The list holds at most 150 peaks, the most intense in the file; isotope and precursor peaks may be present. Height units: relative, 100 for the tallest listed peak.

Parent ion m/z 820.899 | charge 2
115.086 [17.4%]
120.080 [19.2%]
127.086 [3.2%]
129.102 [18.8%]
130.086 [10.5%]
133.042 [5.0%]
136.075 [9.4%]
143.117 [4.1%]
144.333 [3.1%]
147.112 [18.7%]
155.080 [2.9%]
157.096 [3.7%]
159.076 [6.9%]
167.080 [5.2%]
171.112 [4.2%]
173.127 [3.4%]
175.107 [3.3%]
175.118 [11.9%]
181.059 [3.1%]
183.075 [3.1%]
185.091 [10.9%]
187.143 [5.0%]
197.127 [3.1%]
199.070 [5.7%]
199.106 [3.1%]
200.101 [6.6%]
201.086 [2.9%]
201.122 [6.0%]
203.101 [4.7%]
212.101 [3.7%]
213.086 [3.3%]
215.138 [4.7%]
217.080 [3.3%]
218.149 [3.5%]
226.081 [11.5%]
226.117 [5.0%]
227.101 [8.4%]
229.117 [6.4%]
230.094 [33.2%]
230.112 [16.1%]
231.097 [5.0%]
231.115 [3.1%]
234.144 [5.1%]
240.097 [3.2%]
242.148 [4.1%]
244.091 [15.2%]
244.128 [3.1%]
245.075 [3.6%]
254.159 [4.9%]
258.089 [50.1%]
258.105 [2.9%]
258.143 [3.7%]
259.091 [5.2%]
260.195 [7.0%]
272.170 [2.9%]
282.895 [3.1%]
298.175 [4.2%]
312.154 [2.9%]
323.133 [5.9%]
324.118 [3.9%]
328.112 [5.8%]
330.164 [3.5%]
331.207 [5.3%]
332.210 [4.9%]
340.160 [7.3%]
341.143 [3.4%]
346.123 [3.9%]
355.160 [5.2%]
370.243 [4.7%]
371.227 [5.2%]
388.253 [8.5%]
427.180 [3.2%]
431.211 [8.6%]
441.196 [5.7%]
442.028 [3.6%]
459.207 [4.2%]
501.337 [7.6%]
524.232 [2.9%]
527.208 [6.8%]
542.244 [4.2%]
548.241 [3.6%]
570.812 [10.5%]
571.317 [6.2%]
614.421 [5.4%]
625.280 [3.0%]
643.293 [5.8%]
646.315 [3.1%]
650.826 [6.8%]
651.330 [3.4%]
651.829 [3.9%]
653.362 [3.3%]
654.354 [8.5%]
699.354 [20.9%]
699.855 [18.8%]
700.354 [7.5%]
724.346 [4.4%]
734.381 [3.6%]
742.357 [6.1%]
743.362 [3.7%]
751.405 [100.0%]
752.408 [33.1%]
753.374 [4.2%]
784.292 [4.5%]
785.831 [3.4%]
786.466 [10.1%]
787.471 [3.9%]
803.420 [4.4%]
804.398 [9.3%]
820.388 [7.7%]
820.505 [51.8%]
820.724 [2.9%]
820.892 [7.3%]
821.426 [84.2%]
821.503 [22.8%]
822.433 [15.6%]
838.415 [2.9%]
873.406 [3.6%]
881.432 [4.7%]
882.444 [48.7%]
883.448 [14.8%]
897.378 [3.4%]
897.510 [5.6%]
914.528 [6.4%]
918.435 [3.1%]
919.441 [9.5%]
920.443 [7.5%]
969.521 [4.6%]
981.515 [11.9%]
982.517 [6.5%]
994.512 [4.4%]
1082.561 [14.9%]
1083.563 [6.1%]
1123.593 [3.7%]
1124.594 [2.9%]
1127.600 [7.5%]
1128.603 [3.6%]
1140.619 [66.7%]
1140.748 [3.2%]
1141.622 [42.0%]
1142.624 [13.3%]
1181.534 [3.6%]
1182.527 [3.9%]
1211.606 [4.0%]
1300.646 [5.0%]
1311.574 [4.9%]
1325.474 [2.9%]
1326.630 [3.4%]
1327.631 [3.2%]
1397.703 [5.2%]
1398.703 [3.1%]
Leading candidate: ENPC[+57.0215]PEQGDIIQIK (0.99)
Modifications: carbamidomethylation on C4
Theoretical neutral mass: 1639.7876 Da
Backbone bonds with an ion: 10 of 13
Source protein: Negative elongation factor complex member A (NELFA, A0A671UG52)
Location: 489-502
Measured neutral mass: 1639.783 Da
Order not fixed by the main ion series: E1-N2, P5-E6, G8-D9
Fragment ions: 129.10 y1-H2O; 130.09 y1-NH3; 133.04 imm. C(cam); 147.11 y1; 226.08 b2-H2O; 244.09 b2; 260.20 y2; 323.13 b3-H2O; 324.12 b3-NH3; 341.14 b3; 355.16 int. PEQ; 370.24 y3-H2O; 371.23 y3-NH3; 388.25 y3; 501.34 y4; 527.21 int. PEQGD; 570.81 y10(2+); 571.32 y10(2+) 13C; 614.42 y5; 650.83 y11(2+); 651.33 y11(2+) 13C; 651.83 y11(2+) 13C2; 699.35 y12(2+); 699.86 y12(2+) 13C; 700.35 y12(2+) 13C2; 786.47 y7; 787.47 y7 13C; 820.89 precursor(2+); 914.53 y8; 1123.59 y10-NH3; 1124.59 y10-NH3 13C; 1140.62 y10; 1141.62 y10 13C; 1142.62 y10 13C2; 1300.65 y11; 1397.70 y12; 1398.70 y12 13C

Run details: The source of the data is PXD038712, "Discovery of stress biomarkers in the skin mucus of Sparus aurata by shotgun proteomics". The origin of the sample is Sparus aurata. The sample: material: skin mucus; treatment: hypoxia. Digestion protease: trypsin. The peptides were measured on Q Exactive.